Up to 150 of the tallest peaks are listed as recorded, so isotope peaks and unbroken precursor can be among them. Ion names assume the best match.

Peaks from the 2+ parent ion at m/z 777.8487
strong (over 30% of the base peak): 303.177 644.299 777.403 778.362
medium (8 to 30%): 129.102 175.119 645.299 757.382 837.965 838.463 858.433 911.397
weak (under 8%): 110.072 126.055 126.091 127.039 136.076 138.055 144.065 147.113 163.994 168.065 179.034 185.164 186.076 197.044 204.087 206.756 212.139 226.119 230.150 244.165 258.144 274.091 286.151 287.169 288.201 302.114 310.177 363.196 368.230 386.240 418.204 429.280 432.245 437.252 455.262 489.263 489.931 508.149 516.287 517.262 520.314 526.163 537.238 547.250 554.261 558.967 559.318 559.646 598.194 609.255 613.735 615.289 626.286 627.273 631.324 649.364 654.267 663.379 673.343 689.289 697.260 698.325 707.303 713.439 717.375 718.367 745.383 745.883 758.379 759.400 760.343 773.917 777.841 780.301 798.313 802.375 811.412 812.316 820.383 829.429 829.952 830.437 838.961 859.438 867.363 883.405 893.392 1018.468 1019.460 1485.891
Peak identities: 175.119 y1 +R | 303.177 y2 +Q | 418.204 y3 +D | 547.250 y4 +E | 644.299 y5 +P | 757.382 y6 +L | 858.433 y7 +T | 1018.468 y8 +C(cam) | 258.144 b3 +VGT | 386.240 b4 +K | 537.238 b5 +C(triox) | 697.260 b6 +C(cam) | 798.313 b7 +T | 911.397 b8 +L | 286.151 y2-NH3 | 626.286 y5-H2O | 627.273 y5-NH3 | 368.230 b4-H2O | 780.301 b7-H2O | 893.392 b8-H2O | 129.102 a2 | 230.150 a3 | 883.405 a8 | 287.169 internal-GTK | 526.163 internal-C(triox)C(cam)TL | 645.299 y5 iso1 | 758.379 y6 iso1 | 859.438 y7 iso1
Match: VGTKC(triox)C(cam)TLPEDQR [very likely, 90%]
Modified residues: trioxidation on C5 and carbamidomethylation on C6; Elemental formula: C60H103N19O25S2; Precursor error: +0.9 ppm; Cleavages seen: 10 of 12; Residues the ladder does not order: V1-T3

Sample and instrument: Organism: Mus musculus. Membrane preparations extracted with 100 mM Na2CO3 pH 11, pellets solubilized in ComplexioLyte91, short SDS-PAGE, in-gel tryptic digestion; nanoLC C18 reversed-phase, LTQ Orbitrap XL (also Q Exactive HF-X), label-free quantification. Conditions of this sample: genotype: wild type; material: lung; extract: integral membrane fraction (carbonate-extracted); time: adult. Digestion protease: trypsin.